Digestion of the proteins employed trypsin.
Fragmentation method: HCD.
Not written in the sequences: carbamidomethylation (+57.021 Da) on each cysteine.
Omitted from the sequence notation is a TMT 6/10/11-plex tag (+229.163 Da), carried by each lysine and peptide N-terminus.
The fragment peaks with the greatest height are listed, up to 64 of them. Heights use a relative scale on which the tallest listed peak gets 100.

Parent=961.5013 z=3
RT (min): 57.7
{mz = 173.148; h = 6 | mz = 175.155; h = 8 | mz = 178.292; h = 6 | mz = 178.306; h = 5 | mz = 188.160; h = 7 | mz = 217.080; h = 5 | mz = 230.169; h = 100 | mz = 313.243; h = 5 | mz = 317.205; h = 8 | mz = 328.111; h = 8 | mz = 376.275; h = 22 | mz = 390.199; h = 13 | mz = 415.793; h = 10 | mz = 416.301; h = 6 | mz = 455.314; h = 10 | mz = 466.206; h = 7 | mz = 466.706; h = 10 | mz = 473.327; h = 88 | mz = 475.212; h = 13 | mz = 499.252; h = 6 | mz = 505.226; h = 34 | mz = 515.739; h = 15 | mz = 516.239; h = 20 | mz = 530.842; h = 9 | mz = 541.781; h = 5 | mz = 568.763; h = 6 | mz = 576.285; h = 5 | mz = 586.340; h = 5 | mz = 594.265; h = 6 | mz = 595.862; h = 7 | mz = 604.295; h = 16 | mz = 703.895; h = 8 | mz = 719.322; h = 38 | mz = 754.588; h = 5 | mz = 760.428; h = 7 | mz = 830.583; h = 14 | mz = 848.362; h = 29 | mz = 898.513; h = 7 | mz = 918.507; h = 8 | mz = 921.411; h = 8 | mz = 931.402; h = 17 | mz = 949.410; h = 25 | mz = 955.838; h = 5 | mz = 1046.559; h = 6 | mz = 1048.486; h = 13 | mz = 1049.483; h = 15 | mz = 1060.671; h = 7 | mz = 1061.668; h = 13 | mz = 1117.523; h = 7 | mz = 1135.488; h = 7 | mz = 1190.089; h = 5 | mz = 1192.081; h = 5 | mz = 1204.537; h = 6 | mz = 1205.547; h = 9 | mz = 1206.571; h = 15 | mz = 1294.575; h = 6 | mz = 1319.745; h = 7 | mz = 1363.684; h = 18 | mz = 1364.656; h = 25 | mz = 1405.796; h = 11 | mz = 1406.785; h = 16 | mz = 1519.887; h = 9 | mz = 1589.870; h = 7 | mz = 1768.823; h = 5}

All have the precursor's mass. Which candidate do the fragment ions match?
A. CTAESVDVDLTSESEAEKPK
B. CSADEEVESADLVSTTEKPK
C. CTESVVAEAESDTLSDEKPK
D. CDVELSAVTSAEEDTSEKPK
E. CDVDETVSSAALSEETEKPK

E

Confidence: 99%
Peak identities: 230.17 -> whole tag, 473.33 -> y2, 719.32 -> b4, 505.23 -> b2, 848.36 -> b5, 949.41 -> b6, 376.28 -> y1, 931.40 -> b6-H2O, 604.30 -> b3, 1049.48 -> b7 iso1, 830.58 -> y3, 390.20 -> b1, 1048.49 -> b7, 1405.80 -> y8, 455.31 -> y2-H2O, 415.79 -> y3^2+, 530.84 -> y5^2+, 921.41 -> a6, 1060.67 -> y5, 1204.54 -> b9-H2O, 217.08 -> int(SE)